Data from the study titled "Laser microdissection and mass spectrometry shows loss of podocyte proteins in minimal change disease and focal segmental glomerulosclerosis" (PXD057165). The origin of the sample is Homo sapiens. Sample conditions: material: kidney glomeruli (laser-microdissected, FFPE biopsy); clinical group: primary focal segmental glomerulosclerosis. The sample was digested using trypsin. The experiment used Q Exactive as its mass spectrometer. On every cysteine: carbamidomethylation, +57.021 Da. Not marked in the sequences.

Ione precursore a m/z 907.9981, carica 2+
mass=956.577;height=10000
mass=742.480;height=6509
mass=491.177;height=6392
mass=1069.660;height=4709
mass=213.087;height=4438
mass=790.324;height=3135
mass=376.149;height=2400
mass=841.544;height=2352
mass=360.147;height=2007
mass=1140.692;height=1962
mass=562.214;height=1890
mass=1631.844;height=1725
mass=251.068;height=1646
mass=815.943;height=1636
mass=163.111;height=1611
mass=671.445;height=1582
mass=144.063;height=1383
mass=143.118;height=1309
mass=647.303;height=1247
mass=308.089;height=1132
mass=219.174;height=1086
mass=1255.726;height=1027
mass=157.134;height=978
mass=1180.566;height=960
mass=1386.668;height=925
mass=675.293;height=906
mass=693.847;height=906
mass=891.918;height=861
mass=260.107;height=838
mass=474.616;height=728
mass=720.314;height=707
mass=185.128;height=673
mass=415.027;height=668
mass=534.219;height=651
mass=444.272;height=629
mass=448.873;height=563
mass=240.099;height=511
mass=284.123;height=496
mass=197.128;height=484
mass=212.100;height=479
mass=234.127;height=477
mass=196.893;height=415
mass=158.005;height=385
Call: no peptide assigned